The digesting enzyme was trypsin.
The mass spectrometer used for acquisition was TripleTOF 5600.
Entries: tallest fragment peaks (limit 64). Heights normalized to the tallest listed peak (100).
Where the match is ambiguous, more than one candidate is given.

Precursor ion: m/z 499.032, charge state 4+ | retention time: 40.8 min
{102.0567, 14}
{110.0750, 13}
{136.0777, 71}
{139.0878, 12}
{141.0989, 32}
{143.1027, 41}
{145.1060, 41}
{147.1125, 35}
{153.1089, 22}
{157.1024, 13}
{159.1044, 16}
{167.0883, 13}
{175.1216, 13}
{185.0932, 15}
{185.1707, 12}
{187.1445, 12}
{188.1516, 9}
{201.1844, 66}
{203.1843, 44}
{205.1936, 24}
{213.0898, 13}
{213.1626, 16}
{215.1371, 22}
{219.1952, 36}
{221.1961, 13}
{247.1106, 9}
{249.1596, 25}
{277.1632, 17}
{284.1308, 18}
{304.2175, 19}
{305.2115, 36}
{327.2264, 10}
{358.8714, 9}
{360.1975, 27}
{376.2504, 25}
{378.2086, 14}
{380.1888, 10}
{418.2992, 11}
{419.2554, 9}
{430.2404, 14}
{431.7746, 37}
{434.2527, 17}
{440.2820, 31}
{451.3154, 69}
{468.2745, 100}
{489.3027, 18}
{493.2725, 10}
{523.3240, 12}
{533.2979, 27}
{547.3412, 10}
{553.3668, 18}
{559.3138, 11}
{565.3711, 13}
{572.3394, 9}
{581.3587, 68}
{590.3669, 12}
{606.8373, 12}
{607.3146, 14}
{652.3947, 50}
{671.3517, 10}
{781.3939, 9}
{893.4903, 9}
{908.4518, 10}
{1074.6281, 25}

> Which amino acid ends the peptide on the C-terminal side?
Lysine (K).

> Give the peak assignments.
| m/z | ion |
|---|---|
| 468.2745 | b1 |
| 136.0777 | Y immonium |
| 451.3154 | y1 |
| 581.3587 | b2 |
| 652.3947 | b3 |
| 305.2115 | whole tag |
| 440.2820 | a1 |
| 533.2979 | y7++ |
| 304.2175 | y2++ |
| 553.3668 | a2 |
| 606.8373 | y8++ |
| 671.3517 | y9++ |

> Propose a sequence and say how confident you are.
[+304.2054]-YLAEFATGNDRK[+304.2054]
Confidence: high, 99%
Lower-ranked matches: none found